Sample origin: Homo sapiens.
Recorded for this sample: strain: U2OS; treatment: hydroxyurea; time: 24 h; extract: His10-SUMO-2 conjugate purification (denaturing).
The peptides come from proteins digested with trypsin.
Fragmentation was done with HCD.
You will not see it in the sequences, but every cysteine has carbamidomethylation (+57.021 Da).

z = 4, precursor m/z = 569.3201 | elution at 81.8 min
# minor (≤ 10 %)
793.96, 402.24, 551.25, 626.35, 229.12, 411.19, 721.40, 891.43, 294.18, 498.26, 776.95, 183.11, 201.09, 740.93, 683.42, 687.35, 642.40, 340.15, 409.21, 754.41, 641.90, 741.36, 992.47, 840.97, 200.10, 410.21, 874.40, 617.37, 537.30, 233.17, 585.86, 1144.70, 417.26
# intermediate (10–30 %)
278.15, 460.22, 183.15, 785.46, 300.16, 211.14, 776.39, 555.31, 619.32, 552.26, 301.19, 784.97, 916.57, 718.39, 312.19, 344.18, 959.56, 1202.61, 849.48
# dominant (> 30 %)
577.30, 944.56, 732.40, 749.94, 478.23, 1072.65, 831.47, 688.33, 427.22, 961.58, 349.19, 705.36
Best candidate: IFRLSDVLKPLTDAQVEAMK, 99%
Molecular formula: C102H172N26O30S; Error: +2.6 ppm; Intensity explained: 79%
Matched peaks: 183.15 [int(PL-CO)]; 200.10 [int(AQ)]; 201.09 [int(EA)]; 211.14 [int(PL)]; 229.12 [int(VE)]; 233.17 [a2]; 278.15 [y2]; 294.18 [int(PLT-H2O)]; 300.16 [int(VEA)]; 312.19 [int(PLT)]; 344.18 [y6-H2O++]; 349.19 [y3]; 417.26 [b3]; 427.22 [int(PLTD)]; 460.22 [y4-H2O]; 478.23 [y4]; 498.26 [int(PLTDA)]; 577.30 [y5]; 617.37 [b5]; 641.90 [b11++]; 642.40 [b11++ 13C]; 683.42 [b12-H2O++]; 687.35 [y6-H2O]; 688.33 [y6-NH3]; 705.36 [y6]; 732.40 [b6]; 740.93 [b13-H2O++]; 749.94 [b13++]; 776.39 [y7]; 785.46 [b14++]; 831.47 [b7]; 840.97 [b15-NH3++]; 849.48 [b15++]; 874.40 [y8-NH3]; 891.43 [y8]; 944.56 [b8]; 992.47 [y9]; 1072.65 [b9]; 1202.61 [y11]